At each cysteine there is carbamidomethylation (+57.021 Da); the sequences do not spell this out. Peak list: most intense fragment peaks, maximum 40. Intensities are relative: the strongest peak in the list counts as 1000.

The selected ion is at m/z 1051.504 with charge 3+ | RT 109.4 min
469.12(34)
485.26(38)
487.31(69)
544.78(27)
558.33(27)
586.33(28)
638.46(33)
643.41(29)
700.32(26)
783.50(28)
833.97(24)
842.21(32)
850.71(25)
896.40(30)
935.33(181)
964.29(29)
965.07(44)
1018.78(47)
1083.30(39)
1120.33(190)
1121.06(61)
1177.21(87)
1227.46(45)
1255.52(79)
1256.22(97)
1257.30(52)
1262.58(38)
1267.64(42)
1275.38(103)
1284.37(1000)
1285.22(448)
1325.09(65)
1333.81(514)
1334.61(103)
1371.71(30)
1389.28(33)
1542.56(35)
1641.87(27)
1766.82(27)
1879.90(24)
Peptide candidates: {"[Formyl]-FSSHVGGTLGQFYQEVLWGSPAASDDGRR": "very weak"}
Neutral mass: 3151.490 Da
Peak annotations: 469.12 (b4-H2O), 485.26 (y4-H2O), 487.31 (b4), 544.78 (y11(2+)), 558.33 (a5), 586.33 (b5), 643.41 (b6), 700.32 (b7), 833.97 (b15(2+)), 896.40 (b9-H2O), 935.33 (y26(3+)), 964.29 (y27(3+)), 1120.33 (y20(2+)), 1227.46 (y22(2+)), 1255.52 (y23(2+)), 1275.38 (y24-H2O(2+)), 1284.37 (y24(2+)), 1333.81 (y25(2+))

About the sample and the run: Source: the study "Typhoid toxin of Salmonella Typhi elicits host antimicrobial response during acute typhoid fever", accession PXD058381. The sample derives from Homo sapiens. Experimental condition: material: blood plasma, immunodepleted of 14 abundant proteins. The sample was digested using trypsin. Instrument used: LTQ Orbitrap Elite. Fragmentation used: CID. Fragment tolerance: 0.5 m/z.